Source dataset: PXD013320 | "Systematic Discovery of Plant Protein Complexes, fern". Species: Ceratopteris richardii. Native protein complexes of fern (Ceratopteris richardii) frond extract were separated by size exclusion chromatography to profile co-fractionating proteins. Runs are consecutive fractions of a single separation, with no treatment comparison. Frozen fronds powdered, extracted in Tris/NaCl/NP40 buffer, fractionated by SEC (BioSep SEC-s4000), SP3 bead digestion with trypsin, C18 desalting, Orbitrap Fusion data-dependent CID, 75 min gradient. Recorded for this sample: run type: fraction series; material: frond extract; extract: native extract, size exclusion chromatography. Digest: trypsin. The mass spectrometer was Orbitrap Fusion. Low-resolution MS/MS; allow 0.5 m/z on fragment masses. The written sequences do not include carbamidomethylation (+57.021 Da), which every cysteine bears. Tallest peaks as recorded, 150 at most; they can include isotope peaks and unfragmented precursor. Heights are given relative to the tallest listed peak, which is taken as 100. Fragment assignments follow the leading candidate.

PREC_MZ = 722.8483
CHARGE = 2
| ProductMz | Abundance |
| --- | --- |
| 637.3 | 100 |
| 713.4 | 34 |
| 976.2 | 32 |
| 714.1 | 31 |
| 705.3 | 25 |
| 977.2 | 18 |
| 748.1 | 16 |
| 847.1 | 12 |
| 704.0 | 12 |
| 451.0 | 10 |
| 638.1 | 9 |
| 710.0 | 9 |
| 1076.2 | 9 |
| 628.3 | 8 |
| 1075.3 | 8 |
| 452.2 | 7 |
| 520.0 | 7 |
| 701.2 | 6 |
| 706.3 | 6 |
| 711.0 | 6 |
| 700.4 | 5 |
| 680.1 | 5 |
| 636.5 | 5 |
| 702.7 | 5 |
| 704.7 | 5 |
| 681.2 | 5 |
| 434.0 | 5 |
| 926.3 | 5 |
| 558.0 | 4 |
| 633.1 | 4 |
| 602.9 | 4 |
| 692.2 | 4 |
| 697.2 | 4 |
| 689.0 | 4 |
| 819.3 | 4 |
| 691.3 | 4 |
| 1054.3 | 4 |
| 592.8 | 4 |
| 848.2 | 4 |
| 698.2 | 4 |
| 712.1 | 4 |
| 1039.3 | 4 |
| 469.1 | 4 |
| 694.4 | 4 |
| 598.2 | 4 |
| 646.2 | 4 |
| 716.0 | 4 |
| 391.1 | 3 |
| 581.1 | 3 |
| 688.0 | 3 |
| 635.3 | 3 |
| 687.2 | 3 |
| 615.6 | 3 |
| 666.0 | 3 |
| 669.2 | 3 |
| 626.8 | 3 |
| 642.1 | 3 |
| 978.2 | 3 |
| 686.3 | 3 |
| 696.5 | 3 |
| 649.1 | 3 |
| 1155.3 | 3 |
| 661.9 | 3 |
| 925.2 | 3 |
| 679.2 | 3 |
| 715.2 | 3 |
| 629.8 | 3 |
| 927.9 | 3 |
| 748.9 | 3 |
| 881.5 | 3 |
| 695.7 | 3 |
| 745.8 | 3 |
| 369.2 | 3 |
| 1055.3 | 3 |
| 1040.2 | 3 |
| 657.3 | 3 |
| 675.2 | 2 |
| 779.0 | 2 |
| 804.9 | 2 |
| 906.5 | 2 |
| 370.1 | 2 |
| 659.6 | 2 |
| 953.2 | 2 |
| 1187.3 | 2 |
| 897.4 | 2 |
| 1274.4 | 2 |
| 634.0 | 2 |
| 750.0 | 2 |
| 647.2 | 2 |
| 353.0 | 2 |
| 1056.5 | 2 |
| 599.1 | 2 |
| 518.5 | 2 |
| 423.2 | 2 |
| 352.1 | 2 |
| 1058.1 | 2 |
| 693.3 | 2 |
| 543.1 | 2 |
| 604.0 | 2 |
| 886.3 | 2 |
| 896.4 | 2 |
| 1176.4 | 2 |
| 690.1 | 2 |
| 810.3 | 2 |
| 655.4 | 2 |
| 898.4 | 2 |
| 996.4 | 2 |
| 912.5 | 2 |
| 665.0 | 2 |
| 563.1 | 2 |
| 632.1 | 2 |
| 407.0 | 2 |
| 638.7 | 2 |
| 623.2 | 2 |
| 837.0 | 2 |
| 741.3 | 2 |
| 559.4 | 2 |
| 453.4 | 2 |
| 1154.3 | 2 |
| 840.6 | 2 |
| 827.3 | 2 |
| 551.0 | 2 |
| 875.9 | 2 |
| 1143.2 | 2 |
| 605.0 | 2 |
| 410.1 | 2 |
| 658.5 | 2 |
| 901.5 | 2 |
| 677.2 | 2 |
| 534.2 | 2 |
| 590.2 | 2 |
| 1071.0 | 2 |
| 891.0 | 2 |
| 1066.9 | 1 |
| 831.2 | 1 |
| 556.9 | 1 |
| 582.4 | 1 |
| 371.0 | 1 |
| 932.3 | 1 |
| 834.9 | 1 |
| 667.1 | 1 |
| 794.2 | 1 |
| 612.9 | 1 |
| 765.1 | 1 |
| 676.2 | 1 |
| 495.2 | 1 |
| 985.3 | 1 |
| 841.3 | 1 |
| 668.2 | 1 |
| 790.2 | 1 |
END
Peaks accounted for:
637.3 → y11++
713.4 → precursor-H2O++
976.2 → y8
977.2 → y8 iso1
748.1 → y6
847.1 → y7
451.0 → b5-H2O
628.3 → y11-H2O++
1075.3 → y9
520.0 → y4
680.1 → b7-NH3
633.1 → y5
697.2 → b7
1054.3 → b10
848.2 → y7 iso1
581.1 → b6-NH3
1155.3 → b11
925.2 → b9
679.2 → b7-H2O
748.9 → y6 iso1
1055.3 → b10 iso1
634.0 → y5 iso1
353.0 → b4-NH3
1176.4 → y10
Match: GNPTVEVDLETDR
Conf.: firm, 99%
Not ruled out: none found
Mods: none
Monoisotopic mass: 1443.6842 Da
Matched intensity: 42%
Bonds covered: 10 of 12
Observed mass: 1443.682 Da
Residues the ladder does not order: G1-N2, D12-R13